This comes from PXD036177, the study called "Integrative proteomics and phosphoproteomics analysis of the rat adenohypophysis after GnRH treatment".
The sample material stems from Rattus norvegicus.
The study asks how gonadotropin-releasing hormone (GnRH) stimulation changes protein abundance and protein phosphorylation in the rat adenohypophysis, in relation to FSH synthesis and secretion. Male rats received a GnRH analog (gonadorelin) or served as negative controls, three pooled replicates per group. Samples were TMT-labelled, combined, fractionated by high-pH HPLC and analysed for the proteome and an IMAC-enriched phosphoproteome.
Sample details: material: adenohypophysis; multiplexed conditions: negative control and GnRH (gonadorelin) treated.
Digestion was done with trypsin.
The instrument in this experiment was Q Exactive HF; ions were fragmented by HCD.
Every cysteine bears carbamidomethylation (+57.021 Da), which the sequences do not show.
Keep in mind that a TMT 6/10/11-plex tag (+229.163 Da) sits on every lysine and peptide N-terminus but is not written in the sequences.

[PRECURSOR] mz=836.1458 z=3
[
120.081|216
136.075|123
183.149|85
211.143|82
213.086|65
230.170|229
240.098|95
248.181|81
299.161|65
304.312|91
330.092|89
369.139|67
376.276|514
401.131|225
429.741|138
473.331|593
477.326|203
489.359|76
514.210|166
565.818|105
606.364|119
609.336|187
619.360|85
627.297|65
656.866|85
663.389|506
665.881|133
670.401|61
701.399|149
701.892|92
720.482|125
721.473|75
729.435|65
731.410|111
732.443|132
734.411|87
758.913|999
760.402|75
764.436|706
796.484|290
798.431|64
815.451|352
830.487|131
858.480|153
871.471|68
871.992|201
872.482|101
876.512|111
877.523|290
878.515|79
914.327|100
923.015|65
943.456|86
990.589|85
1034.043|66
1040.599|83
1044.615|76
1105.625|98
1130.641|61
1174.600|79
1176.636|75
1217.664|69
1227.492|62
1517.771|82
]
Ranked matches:
  RPFGCAVLSIADLLTGETK [confident, 99%]
Modified residues: only the fixed ones; Formula: C106[13C]8H190N26[15N]2O32S; Calculated monoisotopic mass: 2505.4031 Da; Mass error: +5.0 ppm; Matched intensity: 54%; Bond coverage: 12 of 18; From protein: Dedicator of cytokinesis protein 4 (Dock4, A0A8I5ZNR8); Protein positions: 299-317; Precursor neutral mass: 2505.416 Da; Residues whose order the peaks leave open: R1-C5, A6-L8
What each peak is: y1 376.276; y2 477.326; y3 606.364; y4 663.389; y5 764.436; y6 877.523; y7 990.589; y8 1105.625; y14^2 830.487; b8 1130.641; b8^2 565.818; b9 1217.664; b9^2 609.336; b10^2 665.881; b11^2 701.399; b12^2 758.913; b13^2 815.451; b14^2 871.992; b10-H2O^2 656.866; immonium F 120.081; cleaved tag 230.170